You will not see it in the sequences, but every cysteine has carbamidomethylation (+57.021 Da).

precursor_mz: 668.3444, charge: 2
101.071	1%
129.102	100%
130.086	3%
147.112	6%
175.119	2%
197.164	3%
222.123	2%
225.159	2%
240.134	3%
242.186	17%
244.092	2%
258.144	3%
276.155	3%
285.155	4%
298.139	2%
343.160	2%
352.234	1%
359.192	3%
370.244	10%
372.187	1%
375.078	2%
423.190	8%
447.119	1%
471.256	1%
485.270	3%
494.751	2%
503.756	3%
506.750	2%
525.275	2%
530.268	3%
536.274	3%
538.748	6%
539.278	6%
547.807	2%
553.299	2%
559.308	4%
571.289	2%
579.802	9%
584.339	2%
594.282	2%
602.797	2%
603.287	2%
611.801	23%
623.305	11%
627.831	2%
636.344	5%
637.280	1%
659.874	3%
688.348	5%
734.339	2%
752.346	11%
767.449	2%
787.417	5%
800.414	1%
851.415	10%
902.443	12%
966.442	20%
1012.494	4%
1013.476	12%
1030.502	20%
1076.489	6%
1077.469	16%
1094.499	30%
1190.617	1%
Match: IKQDVESLM(+15.99)EK
Assignment confidence: 99%
Formula: C56H98N14O21S; Calculated monoisotopic mass: 1334.6752 Da; Error: -0.7 ppm; Matched intensity: 85%; Taxon: Homo sapiens; Precursor neutral mass: 1334.674 Da; Residues the ladder does not order: none
Fragment matches: {"147.11": "y1 +K", "276.16": "y2 +E", "423.19": "y3 +M(+15.99)", "536.27": "y4 +L", "623.31": "y5 +S", "752.35": "y6 +E", "851.42": "y7 +V", "966.44": "y8 +D", "1094.50": "y9 +Q", "611.80": "y10++ +K", "242.19": "b2 +IK", "370.24": "b3 +Q", "485.27": "b4 +D", "584.34": "b5 +V", "800.41": "b7 +ES", "129.10": "y1-H2O", "130.09": "y1-NH3", "258.14": "y2-H2O", "359.19": "y3-CH4SO", "559.31": "y5-CH4SO", "688.35": "y6-CH4SO", "734.34": "y6-H2O", "787.42": "y7-CH4SO", "902.44": "y8-CH4SO", "1030.50": "y9-CH4SO", "1076.49": "y9-H2O", "1077.47": "y9-NH3", "538.75": "y9-H2O++", "579.80": "y10-CH4SO++", "602.80": "y10-H2O++", "603.29": "y10-NH3++", "225.16": "b2-NH3", "352.23": "b3-H2O", "636.34": "precursor-CH4SO++", "244.09": "internal-QD", "343.16": "internal-QDV", "372.19": "internal-KQD", "471.26": "internal-KQDV", "101.07": "Imm-Q"}

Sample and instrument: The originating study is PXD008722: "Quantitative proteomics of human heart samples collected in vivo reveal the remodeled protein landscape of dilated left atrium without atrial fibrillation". Sample species: Homo sapiens. enzyme=trypsin. These are HCD spectra acquired on Q Exactive.